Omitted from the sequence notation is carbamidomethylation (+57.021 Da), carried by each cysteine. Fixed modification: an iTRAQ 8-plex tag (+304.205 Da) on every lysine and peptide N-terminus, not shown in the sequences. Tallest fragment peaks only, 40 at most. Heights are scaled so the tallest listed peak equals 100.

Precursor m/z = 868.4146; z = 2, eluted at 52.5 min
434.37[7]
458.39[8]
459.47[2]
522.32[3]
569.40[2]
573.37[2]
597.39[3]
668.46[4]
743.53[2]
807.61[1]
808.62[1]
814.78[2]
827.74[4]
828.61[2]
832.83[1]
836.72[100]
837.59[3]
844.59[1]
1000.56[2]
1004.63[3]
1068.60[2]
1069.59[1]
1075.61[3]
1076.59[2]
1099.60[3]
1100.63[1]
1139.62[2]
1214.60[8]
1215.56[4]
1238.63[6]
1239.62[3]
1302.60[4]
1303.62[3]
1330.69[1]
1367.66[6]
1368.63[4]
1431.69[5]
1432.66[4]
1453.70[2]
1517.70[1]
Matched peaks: y4 522.32, y9 1068.60, y10 1139.62, y11 1302.60, b1 434.37, b2 597.39, b3 668.46, b6 1000.56, b7 1099.60, b8 1214.60, a2 569.40, y9 M+1 1069.59, b7 M+1 1100.63, b8 M+1 1215.56, y11 M+1 1303.62
Possible identities:
* EYACTAVDM(ox)ISR (prob. 0.99)
Formula: C65[13C]7H118N19[15N]O25S2; Error: -4.4 ppm; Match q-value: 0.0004; Neutral mass: 1734.815 Da; Order taken from the database: C4-A6, M9-R12

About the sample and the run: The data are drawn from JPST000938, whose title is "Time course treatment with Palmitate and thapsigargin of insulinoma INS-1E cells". Organism of origin: Rattus rattus. The sample: material: INS-1E insulinoma cells; strain: INS-1E. Cleavage enzyme: trypsin. MS/MS on LTQ Orbitrap Velos, fragmentation by CID. Fragments were measured at unit resolution, so match them within 0.5 m/z.